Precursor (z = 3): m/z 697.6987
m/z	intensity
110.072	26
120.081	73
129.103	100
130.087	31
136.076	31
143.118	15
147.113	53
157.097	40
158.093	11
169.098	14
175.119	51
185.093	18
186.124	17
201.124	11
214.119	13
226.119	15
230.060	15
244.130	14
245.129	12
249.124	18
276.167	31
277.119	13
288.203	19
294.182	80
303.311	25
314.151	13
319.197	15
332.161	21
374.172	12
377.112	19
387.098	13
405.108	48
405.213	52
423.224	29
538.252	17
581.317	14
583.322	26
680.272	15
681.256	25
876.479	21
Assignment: SPFEVNVDKAQGDASKVTAK (90%)
Modifications: none
Chemical formula: C90H147N25O32
Explained intensity: 38%
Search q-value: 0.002
Source protein: Filamin-B (Flnb, Q80X90)
Residues: 341-360
Organism: Mus musculus
Neutral mass: 2090.074 Da
Fragment ions: 129.103 -> y1-H2O | 120.081 -> Imm-F | 147.113 -> y1 | 157.097 -> a2 | 130.087 -> y1-NH3 | 876.479 -> y9 | 332.161 -> b3 | 185.093 -> b2 | 319.197 -> y3 | 314.151 -> b3-H2O | 374.172 -> int PFE | 201.124 -> y2-NH3

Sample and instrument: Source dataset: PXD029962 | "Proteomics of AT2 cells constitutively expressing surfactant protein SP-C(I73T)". Source organism: Mus musculus. The sample: strain: C57BL/6J; material: isolated lung alveolar type 2 cells; genotype: Sftpc I73T knock-in (I73T/CreERT). Enzymatic digestion was performed using trypsin. Acquired on Q Exactive HF with HCD.